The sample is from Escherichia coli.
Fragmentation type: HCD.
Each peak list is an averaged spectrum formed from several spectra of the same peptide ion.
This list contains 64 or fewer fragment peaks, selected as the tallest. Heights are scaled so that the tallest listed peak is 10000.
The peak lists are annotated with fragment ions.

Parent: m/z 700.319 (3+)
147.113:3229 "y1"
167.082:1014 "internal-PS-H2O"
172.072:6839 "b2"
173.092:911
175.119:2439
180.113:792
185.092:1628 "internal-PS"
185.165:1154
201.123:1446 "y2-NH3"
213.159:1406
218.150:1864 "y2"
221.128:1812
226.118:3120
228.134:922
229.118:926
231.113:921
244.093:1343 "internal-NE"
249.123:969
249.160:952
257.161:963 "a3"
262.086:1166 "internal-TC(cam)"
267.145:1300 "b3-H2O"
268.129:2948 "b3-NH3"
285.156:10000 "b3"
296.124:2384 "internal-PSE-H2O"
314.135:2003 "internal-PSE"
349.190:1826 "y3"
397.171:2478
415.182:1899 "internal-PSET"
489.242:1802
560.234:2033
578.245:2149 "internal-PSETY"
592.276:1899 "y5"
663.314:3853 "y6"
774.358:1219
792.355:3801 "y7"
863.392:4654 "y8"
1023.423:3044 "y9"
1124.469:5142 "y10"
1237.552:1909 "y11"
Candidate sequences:
1) NGLPSETYITC(cam)AEANEMAK	99%
Calculated monoisotopic mass: 2097.9347 Da
Protein's organism: Escherichia coli